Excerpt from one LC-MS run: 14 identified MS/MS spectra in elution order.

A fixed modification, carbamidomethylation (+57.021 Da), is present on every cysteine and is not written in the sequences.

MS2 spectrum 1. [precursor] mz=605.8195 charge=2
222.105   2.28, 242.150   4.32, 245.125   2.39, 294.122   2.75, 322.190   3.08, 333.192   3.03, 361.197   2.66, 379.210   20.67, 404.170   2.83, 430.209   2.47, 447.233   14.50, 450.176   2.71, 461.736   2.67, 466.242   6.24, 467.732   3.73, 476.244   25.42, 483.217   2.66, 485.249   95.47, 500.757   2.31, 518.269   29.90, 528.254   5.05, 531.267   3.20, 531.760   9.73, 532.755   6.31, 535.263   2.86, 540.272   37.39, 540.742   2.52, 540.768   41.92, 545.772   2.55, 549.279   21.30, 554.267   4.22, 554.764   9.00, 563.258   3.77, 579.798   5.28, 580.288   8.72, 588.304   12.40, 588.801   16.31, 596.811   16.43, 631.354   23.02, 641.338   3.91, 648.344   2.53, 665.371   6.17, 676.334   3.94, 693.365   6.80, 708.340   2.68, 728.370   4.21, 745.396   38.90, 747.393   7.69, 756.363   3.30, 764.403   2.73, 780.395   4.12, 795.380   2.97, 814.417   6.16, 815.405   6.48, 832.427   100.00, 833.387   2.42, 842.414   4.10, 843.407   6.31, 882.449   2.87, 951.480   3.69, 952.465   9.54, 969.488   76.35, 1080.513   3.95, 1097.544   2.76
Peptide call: IQHSNLANASR
ID confidence: firm, 99%
Alternative assignments: none
Share of listed intensity explained: 81%
Interpreted peaks:
- b(2), 242.150
- y(2)-NH3, 245.125
- y(3), 333.192
- b(3)-H2O, 361.197
- b(3), 379.210
- y(4)-NH3, 430.209
- y(4), 447.233
- b(4), 466.242
- y(9)-H2O²⁺, 476.244
- y(9)²⁺, 485.249
- y(5), 518.269
- y(10)-H2O²⁺, 540.272
- y(10)-NH3²⁺, 540.768
- y(10)²⁺, 549.279
- b(5)-NH3, 563.258
- b(5), 580.288
- precursor-H2O²⁺, 596.811
- y(6), 631.354
- a(6), 665.371
- b(6)-NH3, 676.334
- b(6), 693.365
- y(7)-NH3, 728.370
- y(7), 745.396
- b(7), 764.403
- y(8)-H2O, 814.417
- y(8)-NH3, 815.405
- y(8), 832.427
- y(9)-H2O, 951.480
- y(9)-NH3, 952.465
- y(9), 969.488
- y(10)-NH3, 1080.513
- y(10), 1097.544

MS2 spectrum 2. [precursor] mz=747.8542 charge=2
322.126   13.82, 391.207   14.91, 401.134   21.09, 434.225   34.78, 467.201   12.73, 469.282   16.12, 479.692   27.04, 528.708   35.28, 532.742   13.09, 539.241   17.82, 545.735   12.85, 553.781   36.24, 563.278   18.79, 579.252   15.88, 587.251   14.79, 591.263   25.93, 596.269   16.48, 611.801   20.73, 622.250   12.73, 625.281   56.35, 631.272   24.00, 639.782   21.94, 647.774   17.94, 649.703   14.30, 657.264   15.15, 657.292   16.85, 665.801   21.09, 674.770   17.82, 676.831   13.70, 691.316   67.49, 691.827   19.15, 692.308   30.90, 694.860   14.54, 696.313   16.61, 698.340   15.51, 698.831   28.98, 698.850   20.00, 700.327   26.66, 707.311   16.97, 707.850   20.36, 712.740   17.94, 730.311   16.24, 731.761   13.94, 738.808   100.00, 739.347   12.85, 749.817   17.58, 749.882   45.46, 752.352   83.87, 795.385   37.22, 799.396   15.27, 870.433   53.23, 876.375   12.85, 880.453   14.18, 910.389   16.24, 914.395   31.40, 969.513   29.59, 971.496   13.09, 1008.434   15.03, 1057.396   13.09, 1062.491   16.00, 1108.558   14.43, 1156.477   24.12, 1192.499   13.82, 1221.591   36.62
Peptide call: ICDHVAVHEESAK
ID confidence: firm, 99%
Alternative assignments: none
Share of listed intensity explained: 30%
Interpreted peaks:
- y(4), 434.225
- y(10)²⁺, 553.781
- y(5), 563.278
- b(5), 625.281
- b(12)-H2O²⁺, 665.801
- y(12)²⁺, 691.316
- b(6), 696.313
- y(6), 700.327
- precursor-NH3²⁺, 739.347
- b(7), 795.385
- y(7), 799.396
- y(8), 870.433
- y(9), 969.513
- y(11), 1221.591

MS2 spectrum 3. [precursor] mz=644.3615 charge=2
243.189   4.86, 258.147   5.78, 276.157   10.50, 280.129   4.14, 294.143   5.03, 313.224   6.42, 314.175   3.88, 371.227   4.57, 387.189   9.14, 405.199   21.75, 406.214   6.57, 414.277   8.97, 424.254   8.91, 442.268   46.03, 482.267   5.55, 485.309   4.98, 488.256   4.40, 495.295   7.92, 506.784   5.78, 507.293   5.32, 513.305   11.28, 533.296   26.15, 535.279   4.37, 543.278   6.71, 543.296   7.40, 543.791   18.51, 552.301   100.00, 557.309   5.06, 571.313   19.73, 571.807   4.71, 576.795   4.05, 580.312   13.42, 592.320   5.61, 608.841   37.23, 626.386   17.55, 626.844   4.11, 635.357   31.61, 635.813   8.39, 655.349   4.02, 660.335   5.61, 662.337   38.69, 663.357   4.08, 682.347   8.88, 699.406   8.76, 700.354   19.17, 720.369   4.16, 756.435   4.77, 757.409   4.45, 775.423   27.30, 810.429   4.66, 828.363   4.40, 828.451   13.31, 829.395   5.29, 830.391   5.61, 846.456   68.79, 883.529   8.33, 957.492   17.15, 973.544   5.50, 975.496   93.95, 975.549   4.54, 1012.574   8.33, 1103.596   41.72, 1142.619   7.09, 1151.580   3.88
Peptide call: ALKEALEKEEK
ID confidence: firm, 99%
Alternative assignments: none
Share of listed intensity explained: 79%
Interpreted peaks:
- y(2)-H2O, 258.147
- y(2), 276.157
- b(3), 313.224
- internal EAL, 314.175
- internal LKE, 371.227
- y(3)-H2O, 387.189
- y(3), 405.199
- b(4)-H2O, 424.254
- b(4), 442.268
- a(5), 485.309
- y(8)²⁺, 488.256
- b(5)-H2O, 495.295
- b(9)²⁺, 506.784
- b(5), 513.305
- y(4), 533.296
- y(9)-H2O²⁺, 543.296
- y(9)-NH3²⁺, 543.791
- y(9)²⁺, 552.301
- b(10)²⁺, 571.313
- y(10)²⁺, 608.841
- b(6), 626.386
- precursor-H2O²⁺, 635.357
- y(5), 662.337
- y(6)-H2O, 757.409
- y(6), 775.423
- y(7)-H2O, 828.451
- y(7), 846.456
- b(8), 883.529
- y(8)-H2O, 957.492
- y(8), 975.496
- b(9), 1012.574
- y(9), 1103.596

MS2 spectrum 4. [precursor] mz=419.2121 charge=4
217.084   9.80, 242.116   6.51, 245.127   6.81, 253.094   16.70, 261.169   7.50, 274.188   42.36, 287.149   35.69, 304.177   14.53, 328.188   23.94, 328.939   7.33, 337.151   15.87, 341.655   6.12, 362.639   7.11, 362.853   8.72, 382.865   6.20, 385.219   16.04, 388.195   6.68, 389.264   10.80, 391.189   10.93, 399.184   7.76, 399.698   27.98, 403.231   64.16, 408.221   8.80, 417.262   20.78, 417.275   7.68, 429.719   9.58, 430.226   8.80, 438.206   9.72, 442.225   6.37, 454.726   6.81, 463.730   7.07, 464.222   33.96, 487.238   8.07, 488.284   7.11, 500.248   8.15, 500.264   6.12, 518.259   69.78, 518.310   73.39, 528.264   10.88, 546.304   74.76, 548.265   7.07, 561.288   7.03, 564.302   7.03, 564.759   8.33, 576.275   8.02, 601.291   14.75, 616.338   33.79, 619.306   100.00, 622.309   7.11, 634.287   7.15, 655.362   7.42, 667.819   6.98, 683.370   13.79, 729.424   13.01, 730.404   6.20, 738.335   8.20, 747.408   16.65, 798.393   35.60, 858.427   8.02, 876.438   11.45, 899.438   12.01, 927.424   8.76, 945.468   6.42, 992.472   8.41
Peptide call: FRIEHDEKTDEVR
ID confidence: firm, 99%
Alternative assignments: none
Share of listed intensity explained: 72%
Interpreted peaks:
- internal TD, 217.084
- internal HD, 253.094
- y(2), 274.188
- b(2)-NH3, 287.149
- b(2), 304.177
- y(3)-H2O, 385.219
- a(3), 389.264
- b(6)-NH3²⁺, 391.189
- b(6)²⁺, 399.698
- y(3), 403.231
- b(3), 417.262
- y(7)-H2O²⁺, 429.719
- b(7)²⁺, 464.222
- y(8)-H2O²⁺, 487.238
- y(4)-H2O, 500.248
- y(4), 518.259
- a(4), 518.310
- b(8)²⁺, 528.264
- b(4), 546.304
- y(9)²⁺, 564.759
- y(5)-H2O, 601.291
- y(5), 619.306
- b(5), 683.370
- y(6), 747.408
- b(6), 798.393
- y(7)-H2O, 858.427
- y(7), 876.438
- a(7), 899.438
- b(7), 927.424

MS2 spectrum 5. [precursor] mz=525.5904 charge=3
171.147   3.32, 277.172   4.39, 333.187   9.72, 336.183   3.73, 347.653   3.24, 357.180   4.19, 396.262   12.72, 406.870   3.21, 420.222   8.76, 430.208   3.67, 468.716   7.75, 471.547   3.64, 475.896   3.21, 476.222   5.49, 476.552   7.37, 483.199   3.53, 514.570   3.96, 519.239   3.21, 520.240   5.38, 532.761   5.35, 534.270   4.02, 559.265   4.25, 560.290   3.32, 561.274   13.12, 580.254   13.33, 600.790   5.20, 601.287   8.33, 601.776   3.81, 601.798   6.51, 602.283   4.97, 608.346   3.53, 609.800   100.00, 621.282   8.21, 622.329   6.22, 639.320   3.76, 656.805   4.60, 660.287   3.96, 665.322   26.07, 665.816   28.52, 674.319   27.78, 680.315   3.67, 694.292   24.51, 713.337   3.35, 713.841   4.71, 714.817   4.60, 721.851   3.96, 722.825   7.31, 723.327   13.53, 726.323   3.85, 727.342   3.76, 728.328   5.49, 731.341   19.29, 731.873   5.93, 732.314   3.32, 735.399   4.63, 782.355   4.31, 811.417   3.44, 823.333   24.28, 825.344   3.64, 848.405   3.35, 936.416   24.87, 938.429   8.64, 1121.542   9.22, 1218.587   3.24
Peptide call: LNEPGKLENCSGTR
ID confidence: firm, 99%
Alternative assignments: none
Share of listed intensity explained: 69%
Interpreted peaks:
- y(3), 333.187
- y(6)²⁺, 347.653
- b(3), 357.180
- internal PGKL, 396.262
- y(11)³⁺, 406.870
- y(4), 420.222
- y(8)²⁺, 468.716
- y(9)²⁺, 532.761
- y(10)²⁺, 561.274
- y(5), 580.254
- y(11)-H2O²⁺, 600.790
- y(11)-NH3²⁺, 601.287
- y(11)²⁺, 609.800
- b(6)-NH3, 622.329
- y(12)-H2O²⁺, 665.322
- y(12)-NH3²⁺, 665.816
- y(12)²⁺, 674.319
- y(6), 694.292
- y(13)-NH3²⁺, 722.825
- y(13)²⁺, 731.341
- b(7)-NH3, 735.399
- y(7), 823.333
- y(8), 936.416
- y(10), 1121.542
- y(11), 1218.587

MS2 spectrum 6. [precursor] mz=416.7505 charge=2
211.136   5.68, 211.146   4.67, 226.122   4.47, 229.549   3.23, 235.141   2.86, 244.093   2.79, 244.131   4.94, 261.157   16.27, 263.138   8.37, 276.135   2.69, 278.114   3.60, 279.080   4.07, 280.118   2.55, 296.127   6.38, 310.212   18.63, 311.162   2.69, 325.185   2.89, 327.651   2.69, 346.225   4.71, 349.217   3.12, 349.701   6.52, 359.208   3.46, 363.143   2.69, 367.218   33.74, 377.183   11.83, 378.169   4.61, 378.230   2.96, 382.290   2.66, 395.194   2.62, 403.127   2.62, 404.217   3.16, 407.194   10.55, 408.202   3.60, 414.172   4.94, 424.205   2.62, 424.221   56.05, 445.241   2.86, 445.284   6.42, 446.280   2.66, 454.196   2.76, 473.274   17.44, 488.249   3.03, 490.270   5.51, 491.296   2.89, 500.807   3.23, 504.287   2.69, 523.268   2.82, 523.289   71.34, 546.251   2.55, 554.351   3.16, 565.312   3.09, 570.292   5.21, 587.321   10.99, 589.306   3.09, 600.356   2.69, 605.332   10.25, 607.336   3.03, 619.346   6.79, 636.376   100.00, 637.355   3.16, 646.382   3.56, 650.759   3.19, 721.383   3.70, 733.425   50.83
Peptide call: VPLVYNK
ID confidence: firm, 99%
Alternative assignments: none
Share of listed intensity explained: 72%
Interpreted peaks:
- internal PL, 211.146
- y(2)-NH3, 244.131
- y(2), 261.157
- internal VY, 263.138
- internal YN, 278.114
- b(3), 310.212
- y(6)²⁺, 367.218
- internal VYN, 377.183
- y(3)-NH3, 407.194
- y(3), 424.221
- internal PLVY, 473.274
- internal LVYN, 490.270
- y(4), 523.289
- internal PLVYN, 587.321
- y(5)-NH3, 619.346
- y(5), 636.376
- y(6), 733.425

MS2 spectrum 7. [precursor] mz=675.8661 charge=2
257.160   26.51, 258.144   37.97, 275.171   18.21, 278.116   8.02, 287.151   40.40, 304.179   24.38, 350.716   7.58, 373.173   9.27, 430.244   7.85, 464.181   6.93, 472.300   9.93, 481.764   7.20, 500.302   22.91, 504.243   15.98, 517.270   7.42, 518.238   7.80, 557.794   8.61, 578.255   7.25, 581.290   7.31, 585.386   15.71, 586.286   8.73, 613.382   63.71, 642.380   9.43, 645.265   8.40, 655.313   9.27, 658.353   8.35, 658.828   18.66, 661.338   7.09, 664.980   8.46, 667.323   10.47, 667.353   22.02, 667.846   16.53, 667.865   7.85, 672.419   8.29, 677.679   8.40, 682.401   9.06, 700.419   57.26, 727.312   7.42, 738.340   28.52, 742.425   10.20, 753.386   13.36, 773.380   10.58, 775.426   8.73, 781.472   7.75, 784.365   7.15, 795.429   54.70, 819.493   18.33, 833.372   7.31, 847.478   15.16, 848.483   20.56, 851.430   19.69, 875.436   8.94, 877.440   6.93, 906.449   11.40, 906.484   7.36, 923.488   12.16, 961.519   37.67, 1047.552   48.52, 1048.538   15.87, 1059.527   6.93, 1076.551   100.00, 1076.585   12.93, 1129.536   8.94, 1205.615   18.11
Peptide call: FRPVLSFNDQK
ID confidence: firm, 99%
Alternative assignments: none
Share of listed intensity explained: 61%
Interpreted peaks:
- y(2)-H2O, 257.160
- y(2)-NH3, 258.144
- y(2), 275.171
- b(2)-NH3, 287.151
- b(2), 304.179
- b(6)²⁺, 350.716
- y(3)-NH3, 373.173
- internal SFND, 464.181
- b(4), 500.302
- y(4), 504.243
- a(5), 585.386
- b(5), 613.382
- internal PVLSFN, 658.353
- precursor-NH3²⁺, 667.353
- a(6), 672.419
- b(6)-H2O, 682.401
- b(6), 700.419
- y(6), 738.340
- a(7), 819.493
- b(7), 847.478
- y(7), 851.430
- b(8), 961.519
- y(9), 1047.552
- b(9)-NH3, 1059.527
- b(9), 1076.551

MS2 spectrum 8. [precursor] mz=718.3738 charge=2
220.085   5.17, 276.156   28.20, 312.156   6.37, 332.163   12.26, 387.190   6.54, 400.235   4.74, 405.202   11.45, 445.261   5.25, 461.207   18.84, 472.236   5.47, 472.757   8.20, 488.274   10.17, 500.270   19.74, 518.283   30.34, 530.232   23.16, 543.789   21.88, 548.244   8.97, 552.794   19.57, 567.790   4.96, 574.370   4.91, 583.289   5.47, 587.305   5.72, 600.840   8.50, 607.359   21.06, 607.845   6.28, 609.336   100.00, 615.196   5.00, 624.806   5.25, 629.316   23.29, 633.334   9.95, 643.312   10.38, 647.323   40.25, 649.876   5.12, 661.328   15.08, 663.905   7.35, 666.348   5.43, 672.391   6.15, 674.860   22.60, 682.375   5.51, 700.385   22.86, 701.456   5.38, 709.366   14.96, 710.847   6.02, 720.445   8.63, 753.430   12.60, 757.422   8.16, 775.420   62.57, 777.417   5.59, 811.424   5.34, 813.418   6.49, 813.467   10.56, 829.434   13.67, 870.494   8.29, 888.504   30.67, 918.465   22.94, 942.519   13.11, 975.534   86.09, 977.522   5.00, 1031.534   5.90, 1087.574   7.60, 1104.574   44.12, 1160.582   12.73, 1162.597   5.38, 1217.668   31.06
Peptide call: SMLESIKELEEK
ID confidence: firm, 99%
Alternative assignments: none
Share of listed intensity explained: 74%
Interpreted peaks:
- y(2), 276.156
- b(3), 332.163
- y(3)-H2O, 387.190
- y(3), 405.202
- b(4), 461.207
- y(8)²⁺, 488.274
- y(4)-H2O, 500.270
- y(4), 518.283
- b(5)-H2O, 530.232
- y(9)-H2O²⁺, 543.789
- b(5), 548.244
- y(9)²⁺, 552.794
- y(10)²⁺, 609.336
- y(5)-H2O, 629.316
- b(6)-H2O, 643.312
- y(5), 647.323
- b(6), 661.328
- y(11)-NH3²⁺, 666.348
- y(11)²⁺, 674.860
- precursor-H2O²⁺, 709.366
- y(6)-H2O, 757.422
- y(6), 775.420
- y(7)-H2O, 870.494
- y(7), 888.504
- b(8), 918.465
- y(8), 975.534
- b(9), 1031.534
- y(9), 1104.574
- b(10), 1160.582
- y(10), 1217.668

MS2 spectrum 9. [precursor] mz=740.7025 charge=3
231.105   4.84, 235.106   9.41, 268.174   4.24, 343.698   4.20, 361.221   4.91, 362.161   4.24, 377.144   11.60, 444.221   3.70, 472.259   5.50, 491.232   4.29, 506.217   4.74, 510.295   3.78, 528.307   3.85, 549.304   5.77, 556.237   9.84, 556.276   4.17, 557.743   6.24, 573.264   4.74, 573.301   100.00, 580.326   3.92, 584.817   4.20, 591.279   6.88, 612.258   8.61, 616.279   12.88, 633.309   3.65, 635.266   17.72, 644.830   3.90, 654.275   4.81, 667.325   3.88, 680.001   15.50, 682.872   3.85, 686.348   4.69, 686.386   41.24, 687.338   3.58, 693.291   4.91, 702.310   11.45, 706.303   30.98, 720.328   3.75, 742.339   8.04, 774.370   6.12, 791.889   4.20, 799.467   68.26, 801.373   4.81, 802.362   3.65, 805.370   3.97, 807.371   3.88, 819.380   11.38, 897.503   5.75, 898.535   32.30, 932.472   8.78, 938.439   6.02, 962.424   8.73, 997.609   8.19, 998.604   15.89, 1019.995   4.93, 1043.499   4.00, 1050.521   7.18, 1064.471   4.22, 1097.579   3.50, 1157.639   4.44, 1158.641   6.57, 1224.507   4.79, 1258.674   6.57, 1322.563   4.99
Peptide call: DFNLTENQTCVVILPDSVR
ID confidence: firm, 99%
Alternative assignments: none
Share of listed intensity explained: 53%
Interpreted peaks:
- a(2), 235.106
- y(6)²⁺, 343.698
- y(3), 361.221
- b(3), 377.144
- internal CVVI, 472.259
- y(5)-NH3, 556.276
- b(5)-H2O, 573.264
- y(5), 573.301
- b(5), 591.279
- y(6), 686.386
- b(6)-H2O, 702.310
- b(6), 720.328
- y(7), 799.467
- y(8), 898.535
- b(8), 962.424
- y(9), 997.609
- y(10), 1157.639
- y(11), 1258.674
- b(11), 1322.563

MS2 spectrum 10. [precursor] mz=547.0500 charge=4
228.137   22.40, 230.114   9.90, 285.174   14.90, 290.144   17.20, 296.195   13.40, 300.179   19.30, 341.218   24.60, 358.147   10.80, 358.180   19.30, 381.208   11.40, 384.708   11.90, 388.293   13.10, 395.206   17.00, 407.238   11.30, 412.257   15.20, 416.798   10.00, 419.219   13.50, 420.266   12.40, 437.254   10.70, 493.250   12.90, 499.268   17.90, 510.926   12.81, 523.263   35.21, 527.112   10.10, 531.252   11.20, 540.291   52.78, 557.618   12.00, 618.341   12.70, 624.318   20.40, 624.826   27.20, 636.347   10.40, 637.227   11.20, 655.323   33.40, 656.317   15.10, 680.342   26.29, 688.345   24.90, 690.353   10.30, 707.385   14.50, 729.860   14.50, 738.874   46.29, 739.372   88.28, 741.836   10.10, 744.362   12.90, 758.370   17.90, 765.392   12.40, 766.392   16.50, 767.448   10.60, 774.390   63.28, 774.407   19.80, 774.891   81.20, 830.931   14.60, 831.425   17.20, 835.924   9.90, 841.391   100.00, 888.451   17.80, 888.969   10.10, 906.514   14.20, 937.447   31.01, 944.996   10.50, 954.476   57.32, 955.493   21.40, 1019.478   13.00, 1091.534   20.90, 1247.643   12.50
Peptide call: LALLNIATQGVHLWDLHDR
ID confidence: firm, 99%
Alternative assignments: none
Share of listed intensity explained: 51%
Interpreted peaks:
- y(2), 290.144
- internal LLN, 341.218
- internal GVHL, 407.238
- internal ALLN, 412.257
- y(4)-NH3, 523.263
- y(4), 540.291
- y(10)²⁺, 624.318
- y(5), 655.323
- y(11)²⁺, 688.345
- y(12)-H2O²⁺, 729.860
- y(12)²⁺, 738.874
- y(13)-H2O²⁺, 765.392
- y(13)²⁺, 774.390
- y(13)²⁺+i, 774.891
- y(14)²⁺, 830.931
- y(14)²⁺+i, 831.425
- y(6), 841.391
- y(7)-NH3, 937.447
- y(7), 954.476
- y(8), 1091.534
- y(10), 1247.643

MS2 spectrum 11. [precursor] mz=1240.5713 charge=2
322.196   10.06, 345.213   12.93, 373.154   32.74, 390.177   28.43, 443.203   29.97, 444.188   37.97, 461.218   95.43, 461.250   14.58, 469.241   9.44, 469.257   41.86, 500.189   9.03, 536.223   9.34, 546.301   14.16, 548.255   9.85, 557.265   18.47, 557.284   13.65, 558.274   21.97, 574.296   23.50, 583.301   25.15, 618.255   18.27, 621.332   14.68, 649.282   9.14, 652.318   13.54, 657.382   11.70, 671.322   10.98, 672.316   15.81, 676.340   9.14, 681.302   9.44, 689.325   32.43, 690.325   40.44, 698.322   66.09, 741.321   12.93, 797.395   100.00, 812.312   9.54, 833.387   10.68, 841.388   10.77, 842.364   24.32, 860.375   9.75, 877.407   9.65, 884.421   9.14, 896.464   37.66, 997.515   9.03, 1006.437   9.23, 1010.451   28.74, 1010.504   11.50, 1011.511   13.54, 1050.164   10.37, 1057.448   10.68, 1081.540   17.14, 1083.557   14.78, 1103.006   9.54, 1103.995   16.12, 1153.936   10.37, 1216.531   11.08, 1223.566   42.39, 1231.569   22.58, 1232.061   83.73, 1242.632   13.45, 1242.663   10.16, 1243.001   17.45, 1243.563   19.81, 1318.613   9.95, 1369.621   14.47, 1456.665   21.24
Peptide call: QFNAIDSTFSQCANVVDNFFR
ID confidence: firm, 99%
Alternative assignments: none
Share of listed intensity explained: 65%
Interpreted peaks:
- b(3)-NH3, 373.154
- b(3), 390.177
- b(4)-H2O, 443.203
- b(4)-NH3, 444.188
- b(4), 461.218
- y(3), 469.257
- a(5), 546.301
- b(5)-NH3, 557.265
- b(5), 574.296
- y(4), 583.301
- b(6)-H2O, 671.322
- y(5)-NH3, 681.302
- b(6), 689.325
- y(5), 698.322
- y(6), 797.395
- b(8)-NH3, 860.375
- b(8), 877.407
- y(7), 896.464
- y(17)²⁺, 1010.451
- y(8), 1010.504
- y(8)+i, 1011.511
- y(9), 1081.540
- y(19)²⁺, 1103.006
- y(10)-H2O, 1223.566
- precursor-H2O²⁺, 1231.569
- precursor-NH3²⁺, 1232.061
- y(11), 1369.621
- y(12), 1456.665

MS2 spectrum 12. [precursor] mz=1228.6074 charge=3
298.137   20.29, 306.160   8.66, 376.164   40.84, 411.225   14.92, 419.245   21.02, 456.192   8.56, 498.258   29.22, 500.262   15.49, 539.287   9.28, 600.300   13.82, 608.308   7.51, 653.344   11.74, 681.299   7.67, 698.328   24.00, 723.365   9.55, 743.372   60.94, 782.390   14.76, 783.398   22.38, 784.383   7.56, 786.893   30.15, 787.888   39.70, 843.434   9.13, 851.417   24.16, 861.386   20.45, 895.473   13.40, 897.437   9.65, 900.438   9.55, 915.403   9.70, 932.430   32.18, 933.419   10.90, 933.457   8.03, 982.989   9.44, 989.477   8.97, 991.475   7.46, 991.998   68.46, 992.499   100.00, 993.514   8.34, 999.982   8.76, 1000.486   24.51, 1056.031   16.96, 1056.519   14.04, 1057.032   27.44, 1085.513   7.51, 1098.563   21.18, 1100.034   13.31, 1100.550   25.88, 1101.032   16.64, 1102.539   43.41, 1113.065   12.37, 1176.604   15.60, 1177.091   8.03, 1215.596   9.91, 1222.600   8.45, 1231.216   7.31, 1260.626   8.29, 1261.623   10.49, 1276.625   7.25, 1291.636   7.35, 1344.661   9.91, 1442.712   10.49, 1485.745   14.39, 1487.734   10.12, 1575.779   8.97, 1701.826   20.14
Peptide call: NNFPPQYAGITEQLQPAELSPQYTTIEYTLTR
ID confidence: good, 90%
Alternative assignments: none
Share of listed intensity explained: 55%
Interpreted peaks:
- internal PAE, 298.137
- b(3), 376.164
- b(4)-NH3, 456.192
- y(5), 653.344
- b(6)-NH3, 681.299
- b(6), 698.328
- y(12)²⁺, 743.372
- y(6), 782.390
- y(13)²⁺, 786.893
- y(14)²⁺, 843.434
- b(7), 861.386
- y(7), 895.473
- b(8)-NH3, 915.403
- b(8), 932.430
- y(17)-H2O²⁺, 982.989
- y(17)²⁺, 991.998
- y(17)²⁺+i, 992.499
- y(18)²⁺, 1056.031
- b(10)-NH3, 1085.513
- b(10), 1102.539
- y(20)²⁺, 1176.604
- precursor-H2O³⁺, 1222.600
- y(10), 1260.626
- y(10)+i, 1261.623
- y(22)²⁺, 1291.636
- y(12), 1485.745
- b(15), 1701.826

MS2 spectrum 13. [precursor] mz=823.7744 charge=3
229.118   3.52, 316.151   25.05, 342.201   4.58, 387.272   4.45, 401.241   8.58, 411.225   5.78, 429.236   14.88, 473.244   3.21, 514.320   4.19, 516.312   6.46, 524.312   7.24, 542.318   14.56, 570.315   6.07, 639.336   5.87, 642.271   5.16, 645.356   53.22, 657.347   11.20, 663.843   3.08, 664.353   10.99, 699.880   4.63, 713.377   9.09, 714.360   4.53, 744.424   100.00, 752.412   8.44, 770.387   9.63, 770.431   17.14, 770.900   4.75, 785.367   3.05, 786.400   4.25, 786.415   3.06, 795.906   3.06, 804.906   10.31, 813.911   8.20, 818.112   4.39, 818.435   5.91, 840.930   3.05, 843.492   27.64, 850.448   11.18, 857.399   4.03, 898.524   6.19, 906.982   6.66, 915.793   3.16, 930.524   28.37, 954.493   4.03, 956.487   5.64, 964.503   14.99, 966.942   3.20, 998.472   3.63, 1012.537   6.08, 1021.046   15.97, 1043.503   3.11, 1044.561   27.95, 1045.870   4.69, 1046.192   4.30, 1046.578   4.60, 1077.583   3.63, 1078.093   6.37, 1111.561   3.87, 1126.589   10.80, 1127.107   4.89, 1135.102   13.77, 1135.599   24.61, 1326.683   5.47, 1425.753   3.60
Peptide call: SIDLLDLKPDTDINSIVEEIVK
ID confidence: good, 90%
Alternative assignments: none
Share of listed intensity explained: 39%
Interpreted peaks:
- b(3), 316.151
- internal IDL, 342.201
- a(4), 401.241
- b(4)-H2O, 411.225
- b(4), 429.236
- a(5), 514.320
- b(5)-H2O, 524.312
- b(5), 542.318
- b(6)-H2O, 639.336
- b(6), 657.347
- b(12)²⁺, 663.843
- b(7)-H2O, 752.412
- b(7), 770.431
- y(14)²⁺, 786.415
- precursor-NH3³⁺, 818.112
- y(15)²⁺, 850.448
- b(8), 898.524
- y(17)²⁺, 964.503
- y(18)-NH3²⁺, 1012.537
- y(18)²⁺, 1021.046
- y(19)²⁺, 1077.583
- y(19)²⁺+i, 1078.093
- y(20)-NH3²⁺, 1126.589
- y(20)²⁺, 1135.102
- y(20)²⁺+i, 1135.599
- b(12), 1326.683

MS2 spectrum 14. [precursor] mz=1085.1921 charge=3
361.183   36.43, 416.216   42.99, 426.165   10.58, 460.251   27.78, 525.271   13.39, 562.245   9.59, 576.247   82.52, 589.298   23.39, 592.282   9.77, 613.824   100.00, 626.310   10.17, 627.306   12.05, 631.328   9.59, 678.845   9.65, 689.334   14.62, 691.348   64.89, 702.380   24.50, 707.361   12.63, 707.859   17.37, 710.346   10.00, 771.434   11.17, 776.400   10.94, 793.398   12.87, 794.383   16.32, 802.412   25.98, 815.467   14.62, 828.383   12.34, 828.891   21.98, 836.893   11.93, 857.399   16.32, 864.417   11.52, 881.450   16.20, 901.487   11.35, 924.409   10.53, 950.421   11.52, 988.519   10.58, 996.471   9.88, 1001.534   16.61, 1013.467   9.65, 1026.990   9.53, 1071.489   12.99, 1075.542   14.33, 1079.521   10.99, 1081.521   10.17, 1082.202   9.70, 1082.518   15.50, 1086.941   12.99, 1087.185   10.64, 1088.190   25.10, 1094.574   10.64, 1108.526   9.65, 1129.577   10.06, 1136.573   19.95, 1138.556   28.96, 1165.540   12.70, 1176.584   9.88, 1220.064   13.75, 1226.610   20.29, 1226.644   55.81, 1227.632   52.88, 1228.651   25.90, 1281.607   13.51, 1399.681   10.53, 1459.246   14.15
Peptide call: MYPSLVNCTTIDLFADWPQDALLEVGER
ID confidence: good, 90%
Alternative assignments: none
Share of listed intensity explained: 35%
Interpreted peaks:
- y(3), 361.183
- y(4), 460.251
- internal PQDAL, 525.271
- y(5), 589.298
- b(5), 592.282
- y(11)²⁺, 613.824
- b(6), 691.348
- y(6), 702.380
- y(7), 815.467
- y(15)-H2O²⁺, 864.417
- y(9), 1001.534
- precursor-NH3³⁺, 1079.521
- y(10), 1129.577
- y(20)-NH3²⁺, 1136.573
- y(11), 1226.644

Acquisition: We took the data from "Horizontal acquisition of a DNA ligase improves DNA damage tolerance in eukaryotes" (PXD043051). The specimen is from Adineta vaga. Recorded for this sample: material: whole animal soluble protein extract. Proteolysis: trypsin. Acquisition was done on timsTOF Pro.